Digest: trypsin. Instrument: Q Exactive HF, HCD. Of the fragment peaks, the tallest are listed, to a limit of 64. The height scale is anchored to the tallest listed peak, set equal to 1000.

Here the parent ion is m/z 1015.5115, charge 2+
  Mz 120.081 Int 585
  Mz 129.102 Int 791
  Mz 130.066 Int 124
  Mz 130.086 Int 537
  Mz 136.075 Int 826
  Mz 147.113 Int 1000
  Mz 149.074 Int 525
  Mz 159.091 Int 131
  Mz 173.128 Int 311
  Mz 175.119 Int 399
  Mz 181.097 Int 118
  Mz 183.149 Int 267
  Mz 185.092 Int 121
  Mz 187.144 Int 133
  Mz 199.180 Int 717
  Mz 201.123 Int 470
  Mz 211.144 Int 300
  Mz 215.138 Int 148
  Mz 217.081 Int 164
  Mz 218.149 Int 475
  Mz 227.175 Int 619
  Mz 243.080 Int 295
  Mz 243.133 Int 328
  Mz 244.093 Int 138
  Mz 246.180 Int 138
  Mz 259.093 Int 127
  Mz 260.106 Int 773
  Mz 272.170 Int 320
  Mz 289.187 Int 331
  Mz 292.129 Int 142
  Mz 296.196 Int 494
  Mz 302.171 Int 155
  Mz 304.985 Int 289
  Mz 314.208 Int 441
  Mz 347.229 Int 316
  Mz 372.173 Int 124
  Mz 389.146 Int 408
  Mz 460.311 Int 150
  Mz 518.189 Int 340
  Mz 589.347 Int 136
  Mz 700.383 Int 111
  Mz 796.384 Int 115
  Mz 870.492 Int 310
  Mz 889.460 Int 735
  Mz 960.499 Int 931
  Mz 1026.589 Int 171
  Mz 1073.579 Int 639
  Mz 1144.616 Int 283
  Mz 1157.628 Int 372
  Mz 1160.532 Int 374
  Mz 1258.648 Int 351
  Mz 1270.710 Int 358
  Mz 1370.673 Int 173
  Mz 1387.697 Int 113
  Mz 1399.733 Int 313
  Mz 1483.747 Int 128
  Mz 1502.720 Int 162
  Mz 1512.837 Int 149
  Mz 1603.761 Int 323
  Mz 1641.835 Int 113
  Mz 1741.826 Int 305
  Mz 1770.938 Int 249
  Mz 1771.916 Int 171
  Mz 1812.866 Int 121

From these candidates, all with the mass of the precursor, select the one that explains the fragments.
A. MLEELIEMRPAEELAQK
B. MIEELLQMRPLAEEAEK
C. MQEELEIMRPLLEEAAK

C

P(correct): 99%
Peak identities: 147.113 is y1 | 218.149 is y2 | 289.187 is y3 | 870.492 is y8 | 1026.589 is y9 | 1157.628 is y10 | 1270.710 is y11 | 1399.733 is y12 | 700.383 is y12^2+ | 1512.837 is y13 | 1770.938 is y15 | 260.106 is b2 | 389.146 is b3 | 518.189 is b4 | 1160.532 is b9 | 1370.673 is b11 | 1483.747 is b12 | 1741.826 is b14 | 1812.866 is b15 | 129.102 is y1-H2O | 130.086 is y1-NH3 | 201.123 is y2-NH3 | 243.080 is b2-NH3 | 372.173 is EEL internal
Likely interfering peptide: LISLTDENALAGNEELTVK (2+, m/z 1015.53): 227.175 is b2 | 246.180 is y2 | 314.208 is b3 | 347.229 is y3 | 460.311 is y4 | 889.460 is y8 | 960.499 is y9 | 1073.579 is y10 | 1144.616 is y11 | 1387.697 is y13 | 1502.720 is y14